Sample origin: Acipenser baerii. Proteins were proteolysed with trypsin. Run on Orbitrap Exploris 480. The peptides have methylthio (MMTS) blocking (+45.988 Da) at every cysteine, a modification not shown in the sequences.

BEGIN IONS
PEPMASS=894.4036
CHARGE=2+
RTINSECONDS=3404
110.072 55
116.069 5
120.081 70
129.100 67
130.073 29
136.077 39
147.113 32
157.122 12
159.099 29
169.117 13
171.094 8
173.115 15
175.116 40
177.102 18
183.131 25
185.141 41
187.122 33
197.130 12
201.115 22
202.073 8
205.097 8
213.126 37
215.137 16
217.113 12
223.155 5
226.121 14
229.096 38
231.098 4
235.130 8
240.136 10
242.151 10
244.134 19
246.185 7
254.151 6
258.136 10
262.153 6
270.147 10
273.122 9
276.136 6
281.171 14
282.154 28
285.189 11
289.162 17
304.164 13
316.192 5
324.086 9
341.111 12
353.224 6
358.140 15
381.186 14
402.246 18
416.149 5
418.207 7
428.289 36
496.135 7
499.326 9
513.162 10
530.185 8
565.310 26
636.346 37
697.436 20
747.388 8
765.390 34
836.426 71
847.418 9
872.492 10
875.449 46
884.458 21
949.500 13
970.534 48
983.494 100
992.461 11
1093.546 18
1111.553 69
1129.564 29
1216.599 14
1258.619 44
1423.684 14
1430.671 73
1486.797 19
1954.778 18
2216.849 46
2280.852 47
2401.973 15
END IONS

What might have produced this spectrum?
NNEGDFQFAEAYLNR - confident

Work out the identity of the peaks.
- 983.494: y8
- 1430.671: y12
- 836.426: y7
- 120.081: imm(F)
- 1111.553: y9
- 1258.619: y10
- 136.077: imm(Y)
- 229.096: b2
- 636.346: y5
- 765.390: y6
- 565.310: y4
- 1093.546: y9-H2O
- 402.246: y3
- 289.162: y2
- 358.140: b3
- 341.111: b3-NH3
- 513.162: b5-NH3
- 530.185: b5

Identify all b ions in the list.
b2, b3 and b5.